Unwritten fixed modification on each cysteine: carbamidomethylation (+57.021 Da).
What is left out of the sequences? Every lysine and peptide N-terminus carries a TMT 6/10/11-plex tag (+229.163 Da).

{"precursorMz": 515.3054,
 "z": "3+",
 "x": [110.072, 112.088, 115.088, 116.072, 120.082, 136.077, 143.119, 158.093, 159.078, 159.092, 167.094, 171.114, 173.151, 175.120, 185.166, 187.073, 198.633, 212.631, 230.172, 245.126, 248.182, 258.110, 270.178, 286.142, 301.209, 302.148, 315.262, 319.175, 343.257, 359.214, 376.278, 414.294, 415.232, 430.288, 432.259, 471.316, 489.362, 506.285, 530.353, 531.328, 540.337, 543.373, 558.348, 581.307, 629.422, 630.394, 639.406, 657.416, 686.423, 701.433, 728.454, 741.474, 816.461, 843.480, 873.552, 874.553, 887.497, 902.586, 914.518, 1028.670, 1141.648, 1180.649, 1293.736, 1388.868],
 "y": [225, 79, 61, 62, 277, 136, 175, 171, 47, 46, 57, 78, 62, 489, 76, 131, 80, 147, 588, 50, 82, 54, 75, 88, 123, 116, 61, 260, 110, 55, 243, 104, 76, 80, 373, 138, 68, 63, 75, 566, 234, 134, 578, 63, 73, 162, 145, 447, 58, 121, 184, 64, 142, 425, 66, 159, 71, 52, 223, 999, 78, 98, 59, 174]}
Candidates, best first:
- AIGSVADAVVIGSR (prob. 99%)
Error: +0.7 ppm | Species: Cupriavidus necator | Precursor neutral mass: 1542.894 Da
Peak labels: {"Imm-R-NH3": 112.088, "int. IG-CO": 143.119, "y1-NH3+": 158.093, "int. AD-CO": 159.078, "int. IG": 171.114, "y1+": 175.120, "int. AD": 187.073, "whole tag": 230.172, "y2-NH3+": 245.126, "int. ADA": 258.110, "int. VAD": 286.142, "b1+": 301.209, "y3-NH3+": 302.148, "y3+": 319.175, "b2+": 414.294, "y4-NH3+": 415.232, "y4+": 432.259, "b3+": 471.316, "a4+": 530.353, "y5+": 531.328, "b4-H2O+": 540.337, "b4+": 558.348, "a5+": 629.422, "y6+": 630.394, "b5-H2O+": 639.406, "b5+": 657.416, "y7+": 701.433, "b6+": 728.454, "y8+": 816.461, "b7+": 843.480, "y9+": 887.497, "b8+": 914.518}

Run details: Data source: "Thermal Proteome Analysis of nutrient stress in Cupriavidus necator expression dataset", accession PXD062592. The origin of the sample is Cupriavidus necator H16. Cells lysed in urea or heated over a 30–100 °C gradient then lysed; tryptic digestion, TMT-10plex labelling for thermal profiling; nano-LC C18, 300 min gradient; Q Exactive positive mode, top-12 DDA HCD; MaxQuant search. Recorded for this sample: strain: H16; material: cells. The protein sample was treated with trypsin for digestion. Data acquired on Q Exactive. Processing: isotope clusters collapsed and converted to charge 1; other peaks left as measured.